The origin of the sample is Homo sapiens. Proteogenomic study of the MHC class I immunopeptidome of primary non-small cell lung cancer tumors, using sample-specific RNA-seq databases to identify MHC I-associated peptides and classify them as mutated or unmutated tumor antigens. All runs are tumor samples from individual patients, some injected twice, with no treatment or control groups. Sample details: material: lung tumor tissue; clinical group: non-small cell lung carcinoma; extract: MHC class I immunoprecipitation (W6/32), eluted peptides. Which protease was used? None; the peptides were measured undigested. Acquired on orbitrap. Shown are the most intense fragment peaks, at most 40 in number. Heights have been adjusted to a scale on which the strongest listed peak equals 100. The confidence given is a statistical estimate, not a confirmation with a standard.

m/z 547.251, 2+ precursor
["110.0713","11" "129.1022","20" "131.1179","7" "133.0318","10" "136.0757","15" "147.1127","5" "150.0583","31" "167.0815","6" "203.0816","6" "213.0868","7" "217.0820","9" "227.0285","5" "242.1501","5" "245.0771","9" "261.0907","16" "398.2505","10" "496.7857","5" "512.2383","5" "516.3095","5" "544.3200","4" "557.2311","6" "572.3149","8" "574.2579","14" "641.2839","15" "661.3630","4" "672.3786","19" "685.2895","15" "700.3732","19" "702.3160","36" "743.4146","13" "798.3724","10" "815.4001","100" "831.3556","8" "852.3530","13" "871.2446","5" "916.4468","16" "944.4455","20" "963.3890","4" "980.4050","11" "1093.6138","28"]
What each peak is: y1 +M = 150.0583 | y7 = 852.3530 | y8 +Q = 980.4050 | b2 +IQ = 242.1501 | b3 +R = 398.2505 | b5 +SS = 572.3149 | b6 +Q = 700.3732 | b7 +D = 815.4001 | b8 +E = 944.4455 | y2-H2O = 261.0907 | y8-NH3 = 963.3890 | b7-NH3 = 798.3724 | a5 = 544.3200 | a6 = 672.3786 | a8 = 916.4468 | int DE-CO = 217.0820 | int DE = 245.0771
Proposed peptide: IQRSSQDEM (prob. 99%)
PTMs: none
Backbone bonds with an ion: 7 of 8
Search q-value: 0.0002
Protein match: E3 ubiquitin-protein ligase Praja-2 (PJA2, O43164)
Neutral mass: 1092.487 Da
Residues the ladder does not order: none